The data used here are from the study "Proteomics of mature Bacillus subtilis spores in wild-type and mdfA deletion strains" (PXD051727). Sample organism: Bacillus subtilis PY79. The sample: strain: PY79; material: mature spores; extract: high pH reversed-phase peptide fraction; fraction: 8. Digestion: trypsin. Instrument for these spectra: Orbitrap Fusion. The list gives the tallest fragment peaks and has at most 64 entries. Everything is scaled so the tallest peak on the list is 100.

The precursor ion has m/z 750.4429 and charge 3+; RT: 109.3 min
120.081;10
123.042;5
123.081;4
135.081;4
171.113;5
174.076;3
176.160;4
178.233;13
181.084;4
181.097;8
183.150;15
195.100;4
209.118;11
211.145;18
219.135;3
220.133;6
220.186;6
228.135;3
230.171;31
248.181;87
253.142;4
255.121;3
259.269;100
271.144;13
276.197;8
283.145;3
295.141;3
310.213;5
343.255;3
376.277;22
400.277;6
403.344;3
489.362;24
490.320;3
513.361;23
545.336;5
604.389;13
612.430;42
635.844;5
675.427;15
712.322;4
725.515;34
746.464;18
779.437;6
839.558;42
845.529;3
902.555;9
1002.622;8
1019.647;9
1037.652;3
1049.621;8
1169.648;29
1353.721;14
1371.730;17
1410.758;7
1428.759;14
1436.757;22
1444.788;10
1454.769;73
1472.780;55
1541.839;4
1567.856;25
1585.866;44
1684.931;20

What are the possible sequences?
1) [+229.1629]-GLLVINPTYFGVAADLK[+229.1629] | strong

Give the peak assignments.
Imm-F (120.081) | int. GVA (228.135) | cleaved tag (230.171) | y(1) (376.277) | b(2) (400.277) | y(2) (489.362) | b(3) (513.361) | y(3) (604.389) | b(4) (612.430) | y(4) (675.427) | b(5) (725.515) | y(5) (746.464) | b(6) (839.558) | y(6) (845.529) | y(7) (902.555) | b(8)-H2O (1019.647) | b(8) (1037.652) | y(8) (1049.621)

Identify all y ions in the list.
y1, y2, y3, y4, y5, y6, y7 and y8.

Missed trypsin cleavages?
Count: 0.